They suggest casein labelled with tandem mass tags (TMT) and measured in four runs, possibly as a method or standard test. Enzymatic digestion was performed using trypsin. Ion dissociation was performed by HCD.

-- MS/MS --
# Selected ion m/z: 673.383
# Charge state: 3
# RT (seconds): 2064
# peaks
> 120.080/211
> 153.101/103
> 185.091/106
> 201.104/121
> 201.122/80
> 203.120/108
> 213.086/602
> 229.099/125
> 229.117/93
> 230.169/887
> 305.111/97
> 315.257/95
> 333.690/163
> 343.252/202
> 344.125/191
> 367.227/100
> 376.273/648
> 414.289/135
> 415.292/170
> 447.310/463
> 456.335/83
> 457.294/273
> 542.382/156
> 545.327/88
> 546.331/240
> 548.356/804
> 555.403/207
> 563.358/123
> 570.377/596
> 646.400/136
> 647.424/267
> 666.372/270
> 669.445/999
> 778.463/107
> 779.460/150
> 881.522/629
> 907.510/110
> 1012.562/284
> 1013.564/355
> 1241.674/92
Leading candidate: (+229.16)-INIVPDMVEMVTAK(+229.16) (secure)
Molecular formula: C84[13C]8H158N18[15N]2O25S2
Calculated monoisotopic mass: 2017.1358 Da
Cleavages seen: 12 of 13
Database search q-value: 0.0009
Observed mass: 2017.127 Da
Residues the ladder does not order: P5-D6
Explained peaks:
ion	m/z
internal PD-28	185.091
internal VT	201.122
internal PD	213.086
internal VE	229.117
whole tag	230.169
a1	315.257
b1	343.252
internal PDM	344.125
y1	376.273
y2	447.310
b2	457.294
a3	542.382
y3	548.356
b3	570.377
y4	647.424
b4	669.445
y5	778.463
b6	881.522
y6	907.510
b7	1012.562
b7 13C	1013.564